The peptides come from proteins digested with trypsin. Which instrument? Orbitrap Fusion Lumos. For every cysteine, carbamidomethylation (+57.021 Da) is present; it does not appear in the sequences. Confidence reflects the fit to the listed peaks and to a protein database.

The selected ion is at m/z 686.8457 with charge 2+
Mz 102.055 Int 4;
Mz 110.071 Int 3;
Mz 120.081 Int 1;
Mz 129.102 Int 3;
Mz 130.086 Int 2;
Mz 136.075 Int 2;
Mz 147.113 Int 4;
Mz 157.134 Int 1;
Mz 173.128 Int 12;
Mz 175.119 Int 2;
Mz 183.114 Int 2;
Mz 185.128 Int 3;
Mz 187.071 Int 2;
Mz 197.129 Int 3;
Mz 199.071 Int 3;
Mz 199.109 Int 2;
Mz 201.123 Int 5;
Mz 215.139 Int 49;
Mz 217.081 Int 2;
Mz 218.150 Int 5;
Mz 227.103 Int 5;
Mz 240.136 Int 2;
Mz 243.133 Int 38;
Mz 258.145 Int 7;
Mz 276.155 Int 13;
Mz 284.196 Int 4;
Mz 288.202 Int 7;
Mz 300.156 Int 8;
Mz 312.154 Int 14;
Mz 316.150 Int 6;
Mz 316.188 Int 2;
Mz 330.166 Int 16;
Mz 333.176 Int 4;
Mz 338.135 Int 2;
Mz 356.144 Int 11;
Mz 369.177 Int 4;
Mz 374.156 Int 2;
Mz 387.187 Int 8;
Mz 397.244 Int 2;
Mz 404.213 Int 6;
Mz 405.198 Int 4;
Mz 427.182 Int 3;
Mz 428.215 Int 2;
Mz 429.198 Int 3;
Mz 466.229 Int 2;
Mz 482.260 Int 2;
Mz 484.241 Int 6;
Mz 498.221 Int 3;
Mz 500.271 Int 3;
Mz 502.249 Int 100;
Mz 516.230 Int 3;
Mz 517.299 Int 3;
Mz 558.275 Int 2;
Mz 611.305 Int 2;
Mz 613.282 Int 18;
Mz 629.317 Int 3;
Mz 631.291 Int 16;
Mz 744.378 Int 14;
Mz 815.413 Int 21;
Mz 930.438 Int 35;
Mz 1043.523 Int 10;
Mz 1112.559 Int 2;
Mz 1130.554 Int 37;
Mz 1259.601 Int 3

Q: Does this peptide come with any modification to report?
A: No, there is none to report.

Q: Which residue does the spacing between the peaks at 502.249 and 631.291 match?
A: Between the peaks lies a gap of 129.042, matching glutamate (E), for which the residue mass is 129.043.

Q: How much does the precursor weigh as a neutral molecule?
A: A neutral mass of 1371.677 Da follows from (m/z − 1.00728) × 2.

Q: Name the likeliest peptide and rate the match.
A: LESLDALEPEEK, 0.99

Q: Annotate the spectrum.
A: y1 147.11, y2 276.16, y3 405.20, y4 502.25, y5 631.29, y6 744.38, y7 815.41, y8 930.44, y9 1043.52, y10 1130.55, y11 1259.60, b2 243.13, b3 330.17, b5 558.28, b6 629.32, y1-H2O 129.10, y1-NH3 130.09, y2-H2O 258.15, y3-H2O 387.19, y4-H2O 484.24, y5-H2O 613.28, b3-H2O 312.15, b6-H2O 611.31, a2 215.14, AL-CO internal 157.13, SL-CO internal 173.13, SL-H2O internal 183.11, AL internal 185.13, DA internal 187.07, ES-H2O internal 199.07, EP-CO internal 199.11, SL internal 201.12, ES internal 217.08, EP internal 227.10, LDA internal 300.16, SLD internal 316.15, EPE-H2O internal 338.14, EPE internal 356.14, DALE internal 429.20, immonium E 102.06

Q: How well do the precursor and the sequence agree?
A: Calculated m/z: 686.8457; error: -0.1 ppm.

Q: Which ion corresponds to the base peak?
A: It is y4 at m/z 502.249: the last 4 residues (PEEK), charge 1+.

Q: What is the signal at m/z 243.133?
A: m/z 243.133 is identified as b2, representing the first 2 residues (LE), charge 1+.

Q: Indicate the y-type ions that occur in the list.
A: y1, y2, y3, y4, y5, y6, y7, y8, y9, y10 and y11.